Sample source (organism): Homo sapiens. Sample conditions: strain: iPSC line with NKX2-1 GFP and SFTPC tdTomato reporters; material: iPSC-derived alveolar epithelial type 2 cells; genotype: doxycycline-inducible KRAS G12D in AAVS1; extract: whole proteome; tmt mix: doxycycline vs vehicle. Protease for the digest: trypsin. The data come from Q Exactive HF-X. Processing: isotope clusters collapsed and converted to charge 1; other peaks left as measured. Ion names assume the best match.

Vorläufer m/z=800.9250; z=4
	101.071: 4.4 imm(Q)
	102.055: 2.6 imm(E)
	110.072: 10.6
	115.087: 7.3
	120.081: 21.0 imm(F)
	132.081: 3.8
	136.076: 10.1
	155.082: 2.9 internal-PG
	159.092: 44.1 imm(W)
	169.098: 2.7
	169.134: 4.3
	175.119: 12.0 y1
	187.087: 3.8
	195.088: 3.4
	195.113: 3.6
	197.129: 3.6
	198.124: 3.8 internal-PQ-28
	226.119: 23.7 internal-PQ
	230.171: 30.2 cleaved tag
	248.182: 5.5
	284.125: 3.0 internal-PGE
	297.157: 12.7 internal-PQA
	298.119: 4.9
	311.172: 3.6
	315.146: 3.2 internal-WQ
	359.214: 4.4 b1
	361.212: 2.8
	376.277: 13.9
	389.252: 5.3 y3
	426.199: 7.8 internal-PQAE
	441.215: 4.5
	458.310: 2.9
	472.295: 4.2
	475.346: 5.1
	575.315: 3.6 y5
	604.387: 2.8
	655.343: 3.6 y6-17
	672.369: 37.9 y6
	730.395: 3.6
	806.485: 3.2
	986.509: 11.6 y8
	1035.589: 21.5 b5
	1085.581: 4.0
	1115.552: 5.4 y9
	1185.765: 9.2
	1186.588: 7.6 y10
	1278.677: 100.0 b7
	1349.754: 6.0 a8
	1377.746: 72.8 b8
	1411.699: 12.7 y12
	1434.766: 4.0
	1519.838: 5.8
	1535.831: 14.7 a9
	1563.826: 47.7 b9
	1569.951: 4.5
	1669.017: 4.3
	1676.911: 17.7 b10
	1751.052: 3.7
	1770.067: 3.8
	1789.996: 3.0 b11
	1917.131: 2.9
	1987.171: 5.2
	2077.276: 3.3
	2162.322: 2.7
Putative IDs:
  (tmt)-EK(tmt)FGDQDVWILPQAEWQPGETLR, secure, 99%
Modifications: a TMT 6/10/11-plex tag on the N-terminus and a TMT 6/10/11-plex tag on K2; Elemental formula: C141[13C]8H224N34[15N]2O42; Precursor error: +0.0 ppm; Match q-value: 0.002; From protein: Large ribosomal subunit protein mL46 (MRPL46, Q9H2W6); Neutral mass: 3199.671 Da; Stretches of unproven order: K2-D5, Q6-D7, P12-Q13, W16-Q17, G19-E20, T21-L22